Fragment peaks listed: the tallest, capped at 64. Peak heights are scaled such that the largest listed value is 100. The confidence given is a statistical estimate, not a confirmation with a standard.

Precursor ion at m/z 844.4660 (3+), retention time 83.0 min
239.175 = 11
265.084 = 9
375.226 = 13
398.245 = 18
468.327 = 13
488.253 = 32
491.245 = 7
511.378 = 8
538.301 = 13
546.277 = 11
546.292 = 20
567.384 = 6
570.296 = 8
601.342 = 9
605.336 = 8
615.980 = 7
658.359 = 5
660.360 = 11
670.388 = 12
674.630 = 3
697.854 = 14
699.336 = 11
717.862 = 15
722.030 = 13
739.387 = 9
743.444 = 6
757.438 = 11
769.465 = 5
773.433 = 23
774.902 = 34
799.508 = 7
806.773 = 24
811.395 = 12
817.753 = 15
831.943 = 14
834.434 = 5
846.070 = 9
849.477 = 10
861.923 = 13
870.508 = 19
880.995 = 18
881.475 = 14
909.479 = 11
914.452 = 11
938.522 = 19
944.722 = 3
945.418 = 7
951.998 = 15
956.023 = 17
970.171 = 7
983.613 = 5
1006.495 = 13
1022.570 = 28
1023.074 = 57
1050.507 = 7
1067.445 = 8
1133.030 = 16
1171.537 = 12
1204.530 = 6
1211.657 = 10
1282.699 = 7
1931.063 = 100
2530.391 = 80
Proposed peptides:
1. LTC[Carbamidomethyl]LIGLVIAPILGEGHSPSDIAGK: 0.90
PTMs: carbamidomethylation on C3
Precursor mass error: -2.7 ppm
Share of listed intensity explained: 35%
Bond coverage: 8 of 24
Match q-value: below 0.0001
Protein match: Putative K(+)-stimulated pyrophosphate-energized sodium pump (hppA, A5FJW6)
Taxon: Flavobacterium johnsoniae
Fragment ions:
239.175 = 11 ?
265.084 = 9 ?
375.226 = 13 ?
398.245 = 18 ?
468.327 = 13 ?
488.253 = 32 b4+
491.245 = 7 ?
511.378 = 8 ?
538.301 = 13 ?
546.277 = 11 ?
546.292 = 20 ?
567.384 = 6 ?
570.296 = 8 ?
601.342 = 9 b5+
605.336 = 8 ?
615.980 = 7 ?
658.359 = 5 b6+
660.360 = 11 ?
670.388 = 12 ?
674.630 = 3 ?
697.854 = 14 ?
699.336 = 11 ?
717.862 = 15 ?
722.030 = 13 ?
739.387 = 9 y15++
743.444 = 6 ?
757.438 = 11 ?
769.465 = 5 ?
773.433 = 23 ?
774.902 = 34 y16++
799.508 = 7 ?
806.773 = 24 y24+++
811.395 = 12 ?
817.753 = 15 ?
831.943 = 14 ?
834.434 = 5 ?
846.070 = 9 ?
849.477 = 10 ?
861.923 = 13 ?
870.508 = 19 b8+
880.995 = 18 y18++
881.475 = 14 ?
909.479 = 11 ?
914.452 = 11 ?
938.522 = 19 ?
944.722 = 3 ?
945.418 = 7 ?
951.998 = 15 ?
956.023 = 17 ?
970.171 = 7 ?
983.613 = 5 b9+
1006.495 = 13 ?
1022.570 = 28 y21++
1023.074 = 57 y21++ 13C
1050.507 = 7 ?
1067.445 = 8 ?
1133.030 = 16 ?
1171.537 = 12 ?
1204.530 = 6 ?
1211.657 = 10 ?
1282.699 = 7 ?
1931.063 = 100 y20+
2530.391 = 80 ?

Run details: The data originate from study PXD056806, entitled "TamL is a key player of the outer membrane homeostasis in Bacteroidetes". Origin (species): Flavobacterium johnsoniae. Conditions of this sample: medium: CYE medium. The protease here was trypsin. Which instrument? timsTOF Pro.